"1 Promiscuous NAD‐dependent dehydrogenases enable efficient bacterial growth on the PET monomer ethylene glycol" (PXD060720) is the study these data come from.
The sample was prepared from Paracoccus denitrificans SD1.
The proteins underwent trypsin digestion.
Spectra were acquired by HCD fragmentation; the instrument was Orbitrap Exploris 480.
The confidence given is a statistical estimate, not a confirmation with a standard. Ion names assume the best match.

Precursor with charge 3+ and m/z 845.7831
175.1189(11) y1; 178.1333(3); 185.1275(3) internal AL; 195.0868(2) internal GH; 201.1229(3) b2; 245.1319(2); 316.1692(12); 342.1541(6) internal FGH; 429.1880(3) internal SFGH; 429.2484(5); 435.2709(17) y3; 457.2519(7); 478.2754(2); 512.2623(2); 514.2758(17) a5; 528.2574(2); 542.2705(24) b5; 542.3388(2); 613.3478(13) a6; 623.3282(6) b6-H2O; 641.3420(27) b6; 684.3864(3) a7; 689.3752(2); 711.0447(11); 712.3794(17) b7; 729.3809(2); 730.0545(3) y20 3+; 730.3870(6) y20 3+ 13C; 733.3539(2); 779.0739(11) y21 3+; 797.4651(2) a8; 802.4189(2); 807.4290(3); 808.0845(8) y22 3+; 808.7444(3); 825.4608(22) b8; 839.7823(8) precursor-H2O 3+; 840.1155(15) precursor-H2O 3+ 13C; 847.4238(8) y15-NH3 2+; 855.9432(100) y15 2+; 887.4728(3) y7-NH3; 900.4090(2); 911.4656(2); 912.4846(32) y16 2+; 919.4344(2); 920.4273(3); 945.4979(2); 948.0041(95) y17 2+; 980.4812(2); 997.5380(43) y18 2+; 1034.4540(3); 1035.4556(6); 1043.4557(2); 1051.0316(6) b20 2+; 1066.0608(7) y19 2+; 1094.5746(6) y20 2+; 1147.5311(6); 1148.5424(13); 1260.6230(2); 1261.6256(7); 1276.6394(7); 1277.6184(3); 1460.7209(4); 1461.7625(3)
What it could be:
  LSFGHVALPGTYSTSITRPDLFR [90%]
Mods: none
Chemical formula: C116H179N31O33
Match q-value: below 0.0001
From protein: AMP nucleosidase (amn, A1AZ24)
Location: 80-102
Order taken from the database: P9-D20, L21-F22